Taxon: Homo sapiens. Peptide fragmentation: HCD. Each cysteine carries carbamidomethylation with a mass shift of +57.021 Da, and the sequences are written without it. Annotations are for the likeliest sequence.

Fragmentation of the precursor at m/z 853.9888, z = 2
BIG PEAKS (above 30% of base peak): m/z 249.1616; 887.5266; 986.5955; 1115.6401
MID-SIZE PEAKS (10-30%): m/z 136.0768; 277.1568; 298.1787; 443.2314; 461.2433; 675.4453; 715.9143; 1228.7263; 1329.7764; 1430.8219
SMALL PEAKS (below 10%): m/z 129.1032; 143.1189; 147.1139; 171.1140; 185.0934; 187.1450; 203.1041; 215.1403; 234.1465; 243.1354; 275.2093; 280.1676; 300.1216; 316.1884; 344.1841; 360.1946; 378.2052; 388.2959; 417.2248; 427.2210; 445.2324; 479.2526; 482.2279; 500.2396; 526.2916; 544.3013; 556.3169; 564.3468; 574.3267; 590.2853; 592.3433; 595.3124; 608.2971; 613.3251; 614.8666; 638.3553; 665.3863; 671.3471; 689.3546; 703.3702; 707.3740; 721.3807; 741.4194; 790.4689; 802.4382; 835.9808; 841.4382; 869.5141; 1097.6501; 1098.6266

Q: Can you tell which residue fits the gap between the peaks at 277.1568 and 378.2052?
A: That is a gap of 101.0484, so it matches threonine (T) (residue mass 101.0477).

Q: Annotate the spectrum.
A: y1 +K at 147.1139 | y2 +K at 275.2093 | y3 +L at 388.2959 | y6 +SSI at 675.4453 | y7 +D at 790.4689 | y8 +P at 887.5266 | y9 +V at 986.5955 | y10 +E at 1115.6401 | y11 +I at 1228.7263 | y11 2+ at 614.8666 | y12 +T at 1329.7764 | y12 2+ at 665.3863 | y13 +T at 1430.8219 | y13 2+ at 715.9143 | b2 +YI at 277.1568 | b3 +T at 378.2052 | b4 +T at 479.2526 | b5 +I at 592.3433 | b6 +E at 721.3807 | y1-H2O at 129.1032 | y8-H2O at 869.5141 | b3-H2O at 360.1946 | b4-H2O at 461.2433 | b5-H2O at 574.3267 | b6-H2O at 703.3702 | b7-H2O at 802.4382 | a2 at 249.1616 | a5 at 564.3468 | internal-TT-H2O at 185.0934 | internal-IT-CO at 187.1450 | internal-TT at 203.1041 | internal-IT at 215.1403 | internal-IE at 243.1354 | internal-ITT-H2O at 298.1787 | internal-PDS at 300.1216 | internal-ITT at 316.1884 | internal-TIE at 344.1841 | internal-TTIE at 445.2324 | internal-PDSSI at 500.2396 | internal-PDSSIL at 613.3251 | imm. Y at 136.0768

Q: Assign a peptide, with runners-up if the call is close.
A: {"YITTIEVPDSSILKK": "confident, 99%"}

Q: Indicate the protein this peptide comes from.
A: DENN domain-containing protein 10 (DENND10, Q8TCE6), residues 70 to 84.

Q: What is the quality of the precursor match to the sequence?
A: With a calculated m/z of 853.9824, the error comes to +7.5 ppm.

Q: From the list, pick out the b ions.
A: b2, b3, b4, b5 and b6.

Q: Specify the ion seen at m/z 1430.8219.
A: Peak at m/z 1430.8219, assigned y13: the last 13 residues (TTIEVPDSSILKK), charge 1+.